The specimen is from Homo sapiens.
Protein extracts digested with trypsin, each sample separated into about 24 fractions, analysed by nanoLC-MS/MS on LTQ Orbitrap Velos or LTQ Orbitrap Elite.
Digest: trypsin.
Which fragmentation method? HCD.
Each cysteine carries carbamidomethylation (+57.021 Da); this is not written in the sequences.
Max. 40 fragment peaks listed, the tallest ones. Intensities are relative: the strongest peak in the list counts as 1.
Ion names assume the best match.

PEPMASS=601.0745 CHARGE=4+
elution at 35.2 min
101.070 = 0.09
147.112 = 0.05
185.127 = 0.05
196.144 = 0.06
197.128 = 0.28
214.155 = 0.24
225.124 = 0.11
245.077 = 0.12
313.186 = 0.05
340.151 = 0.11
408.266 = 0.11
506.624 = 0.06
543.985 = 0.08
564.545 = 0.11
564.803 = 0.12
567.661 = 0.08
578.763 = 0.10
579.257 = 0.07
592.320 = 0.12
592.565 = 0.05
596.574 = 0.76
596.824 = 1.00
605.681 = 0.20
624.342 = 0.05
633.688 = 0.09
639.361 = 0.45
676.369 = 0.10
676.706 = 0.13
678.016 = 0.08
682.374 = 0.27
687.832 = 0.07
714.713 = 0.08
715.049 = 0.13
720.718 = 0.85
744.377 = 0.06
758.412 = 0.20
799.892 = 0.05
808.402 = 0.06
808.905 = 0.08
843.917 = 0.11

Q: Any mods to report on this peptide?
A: No modification to report.

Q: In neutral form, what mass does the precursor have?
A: Neutral mass = 4 × (m/z − 1.00728) = 2400.269 Da.

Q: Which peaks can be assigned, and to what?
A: y1 +K (147.112); y7++ (408.266); y11++ (624.342); y14+++ +LLR (543.985); y15+++ +A (567.661); y16+++ +N (605.681); y17+++ +T (639.361); y18+++ +E (682.374); y19+++ +D (720.718); y20+++ +L (758.412); y10-H2O++ (564.803); b2-NH3 (225.124); b3-NH3 (340.151); a1 (101.070); a2 (214.155); parent-H2O++++ (596.574); parent-NH3++++ (596.824); internal-AL (185.127); internal-DE (245.077)

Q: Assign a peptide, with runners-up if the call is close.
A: QLDETNALLRTESDTAARLRK
Certainty: 99%

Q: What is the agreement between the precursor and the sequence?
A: Against the calculated m/z of 601.0753, the error is -1.3 ppm.

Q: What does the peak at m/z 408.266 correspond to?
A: Ion: y7++. m/z: 408.266. Corresponds to the last 7 residues (TAARLRK), charge 2+.

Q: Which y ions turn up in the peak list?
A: y1, y7, y11, y14, y15, y16, y17, y18, y19 and y20.

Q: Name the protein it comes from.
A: Rho-associated protein kinase 2 (ROCK2, O75116), residues 563 to 583.